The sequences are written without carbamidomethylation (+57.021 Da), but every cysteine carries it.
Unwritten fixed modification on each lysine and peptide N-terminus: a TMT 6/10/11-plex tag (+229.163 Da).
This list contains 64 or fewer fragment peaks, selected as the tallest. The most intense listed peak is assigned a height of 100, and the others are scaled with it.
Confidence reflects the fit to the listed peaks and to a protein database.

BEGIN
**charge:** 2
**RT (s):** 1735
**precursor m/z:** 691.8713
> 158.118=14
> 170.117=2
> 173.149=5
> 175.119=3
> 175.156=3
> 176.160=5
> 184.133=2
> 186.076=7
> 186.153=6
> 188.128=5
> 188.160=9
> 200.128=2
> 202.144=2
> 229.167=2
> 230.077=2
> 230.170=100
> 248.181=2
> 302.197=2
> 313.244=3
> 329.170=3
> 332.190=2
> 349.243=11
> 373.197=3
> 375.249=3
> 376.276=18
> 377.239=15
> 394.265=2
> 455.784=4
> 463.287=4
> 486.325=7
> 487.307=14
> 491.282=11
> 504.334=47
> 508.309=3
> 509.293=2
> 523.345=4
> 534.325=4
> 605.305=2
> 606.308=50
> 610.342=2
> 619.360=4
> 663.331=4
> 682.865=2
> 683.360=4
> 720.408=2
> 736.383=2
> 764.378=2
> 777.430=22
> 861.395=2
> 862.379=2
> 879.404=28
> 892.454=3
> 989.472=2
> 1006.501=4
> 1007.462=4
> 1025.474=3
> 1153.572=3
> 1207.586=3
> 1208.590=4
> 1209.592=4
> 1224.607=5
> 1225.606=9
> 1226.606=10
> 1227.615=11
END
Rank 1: DAW[Trp->Kynurenin]ASDQK
P(correct): 0.85
Other candidates: none close
Formula: C54[13C]8H97N13[15N]2O20
Theoretical neutral mass: 1381.7243 Da
Mass error: +2.7 ppm
Bonds covered: 4 of 7
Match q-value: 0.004
Protein's organism: Mus musculus
Neutral mass: 1381.728 Da
Order not shown by the fragments: D1-W3, A4-S5
Identified fragments: 376.276 is y1, 504.334 is y2, 619.360 is y3, 777.430 is y5, 606.308 is b3, 764.378 is b5, 879.404 is b6, 1007.462 is b7, 486.325 is y2-H2O, 487.307 is y2-NH3, 861.395 is b6-H2O, 736.383 is a5, 682.865 is precursor-H2O 2+, 683.360 is precursor-NH3 2+, 230.170 is tag ion

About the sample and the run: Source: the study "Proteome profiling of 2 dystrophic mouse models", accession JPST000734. Origin (species): Mus musculus. Sample details: strain: C57BL/6 background; material: tibialis anterior muscle; health: mixed: healthy and Duchenne muscular dystrophy models; time: 16 weeks of age; multiplexed genotypes: wild type, mdx, mdx52 (3 mice each); fraction: IEF fraction 24. Cleaved with trypsin. Data were collected with HCD fragmentation on Q Exactive.